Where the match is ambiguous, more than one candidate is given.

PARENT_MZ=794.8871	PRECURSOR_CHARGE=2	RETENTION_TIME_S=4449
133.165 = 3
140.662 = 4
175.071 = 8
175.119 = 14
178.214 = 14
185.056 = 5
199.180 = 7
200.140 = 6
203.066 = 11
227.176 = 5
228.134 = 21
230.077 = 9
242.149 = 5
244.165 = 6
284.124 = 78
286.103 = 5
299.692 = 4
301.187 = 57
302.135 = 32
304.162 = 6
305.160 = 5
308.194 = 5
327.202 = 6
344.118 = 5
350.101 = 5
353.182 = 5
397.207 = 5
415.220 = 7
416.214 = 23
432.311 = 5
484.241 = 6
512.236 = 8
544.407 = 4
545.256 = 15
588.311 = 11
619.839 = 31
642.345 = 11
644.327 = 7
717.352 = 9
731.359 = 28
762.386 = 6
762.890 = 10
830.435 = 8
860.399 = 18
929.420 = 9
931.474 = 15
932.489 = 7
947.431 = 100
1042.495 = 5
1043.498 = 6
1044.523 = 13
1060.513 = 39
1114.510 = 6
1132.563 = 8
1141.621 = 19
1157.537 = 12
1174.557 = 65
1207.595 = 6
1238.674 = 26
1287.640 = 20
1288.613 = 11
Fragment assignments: y2 +PK (244.17); y3 +G (301.19); y4 +D (416.21); y5 +E (545.26); y6 +V (644.33); y7 +S (731.36); y8 +E (860.40); y9 +S (947.43); y10 +L (1060.51); y11 +N (1174.56); y12 +I (1287.64); b2 +DS (203.07); b3 +V (302.14); b4 +I (415.22); b6 +NL (642.35); b10 (1044.52); y9-H2O (929.42); y10-H2O (1042.50); y10-NH3 (1043.50); y11-NH3 (1157.54); b2-H2O (185.06); b3-H2O (284.12); b4-H2O (397.21); b5-NH3 (512.24); a2 (175.07); IN-CO internal (200.14); IN internal (228.13); VIN internal (327.20)
Call: DSVINLSESVEDGPK 0.99
Elemental formula: C66H109N17O28
Share of listed intensity explained: 68%
Bond coverage: 12 of 14
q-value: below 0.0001
Organism: Homo sapiens
Observed mass: 1587.760 Da

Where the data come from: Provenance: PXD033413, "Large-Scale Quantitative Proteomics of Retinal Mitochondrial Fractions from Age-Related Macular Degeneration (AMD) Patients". Organism(s): Homo sapiens. Sample conditions: material: retinal pigment epithelium, organelle-enriched fraction; clinical group: no AMD (Minnesota Grading System stage 1). Proteins were subjected to digestion with trypsin. Instrument of acquisition: Orbitrap Fusion Lumos.